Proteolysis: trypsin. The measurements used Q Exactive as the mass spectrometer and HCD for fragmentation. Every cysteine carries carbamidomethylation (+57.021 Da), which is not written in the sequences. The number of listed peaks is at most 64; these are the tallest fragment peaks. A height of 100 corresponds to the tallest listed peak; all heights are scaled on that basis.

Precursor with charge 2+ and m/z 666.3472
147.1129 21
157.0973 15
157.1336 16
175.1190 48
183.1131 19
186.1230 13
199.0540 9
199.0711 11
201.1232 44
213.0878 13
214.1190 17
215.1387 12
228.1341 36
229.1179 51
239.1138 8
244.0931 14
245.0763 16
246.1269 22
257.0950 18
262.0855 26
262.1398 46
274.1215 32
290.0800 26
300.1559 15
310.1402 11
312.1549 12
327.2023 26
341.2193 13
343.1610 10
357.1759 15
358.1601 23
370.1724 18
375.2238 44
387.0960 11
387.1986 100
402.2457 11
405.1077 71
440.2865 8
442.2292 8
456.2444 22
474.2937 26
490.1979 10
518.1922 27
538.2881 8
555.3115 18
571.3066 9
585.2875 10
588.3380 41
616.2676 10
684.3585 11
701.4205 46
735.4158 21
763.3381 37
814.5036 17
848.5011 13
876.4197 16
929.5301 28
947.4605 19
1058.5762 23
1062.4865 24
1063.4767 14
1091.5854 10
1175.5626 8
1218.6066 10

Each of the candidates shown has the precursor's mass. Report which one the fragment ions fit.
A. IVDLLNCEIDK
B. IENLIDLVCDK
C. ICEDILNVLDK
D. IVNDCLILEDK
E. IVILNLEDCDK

The answer is C, ICEDILNVLDK.

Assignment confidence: 99%
Ion assignments: 147.1129 is y1+, 262.1398 is y2+, 375.2238 is y3+, 474.2937 is y4+, 588.3380 is y5+, 701.4205 is y6+, 814.5036 is y7+, 929.5301 is y8+, 1058.5762 is y9+, 1218.6066 is y10+, 274.1215 is b2+, 518.1922 is b4+, 571.3066 is y5-NH3+, 246.1269 is a2+, 490.1979 is a4+, 327.2023 is int LNV, 341.2193 is int ILN, 358.1601 is int EDI, 387.0960 is int CED-H2O, 405.1077 is int CED, 440.2865 is int ILNV, 442.2292 is int NVLD, 456.2444 is int DILN